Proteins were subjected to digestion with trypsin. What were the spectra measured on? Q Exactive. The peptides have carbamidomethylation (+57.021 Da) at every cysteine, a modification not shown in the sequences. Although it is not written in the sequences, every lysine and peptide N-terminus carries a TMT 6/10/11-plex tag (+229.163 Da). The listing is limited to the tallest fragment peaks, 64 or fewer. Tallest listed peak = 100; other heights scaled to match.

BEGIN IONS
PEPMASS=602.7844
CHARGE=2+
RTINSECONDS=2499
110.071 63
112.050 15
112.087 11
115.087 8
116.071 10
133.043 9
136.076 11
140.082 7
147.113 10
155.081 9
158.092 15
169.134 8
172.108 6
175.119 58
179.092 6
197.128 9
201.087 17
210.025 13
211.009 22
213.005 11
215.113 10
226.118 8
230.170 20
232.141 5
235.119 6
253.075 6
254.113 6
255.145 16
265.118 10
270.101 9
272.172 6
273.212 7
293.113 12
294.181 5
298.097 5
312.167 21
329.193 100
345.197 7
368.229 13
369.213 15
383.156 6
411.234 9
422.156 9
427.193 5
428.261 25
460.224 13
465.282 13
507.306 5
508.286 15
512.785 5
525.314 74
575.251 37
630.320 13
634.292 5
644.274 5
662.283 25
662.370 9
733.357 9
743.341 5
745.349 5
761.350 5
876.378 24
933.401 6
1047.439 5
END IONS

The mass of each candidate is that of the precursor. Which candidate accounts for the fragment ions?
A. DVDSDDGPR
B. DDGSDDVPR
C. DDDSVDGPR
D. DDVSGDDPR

The answer is C. b and y ions with a match: 7 for A, 6 for B, 12 for C and 6 for D.

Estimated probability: 99%
Ion assignments: R-NH3 immonium 112.087, y1-NH3 158.092, y1 175.119, intact tag 230.170, y2-NH3 255.145, y2 272.172, y3-NH3 312.167, y3 329.193, b1 345.197, y4-NH3 427.193, b2 460.224, b3 575.251, y6 630.320, a4 634.292, b4-H2O 644.274, b4 662.283, a5 733.357, b5-H2O 743.341, y7 745.349, b5 761.350, b6 876.378, b7 933.401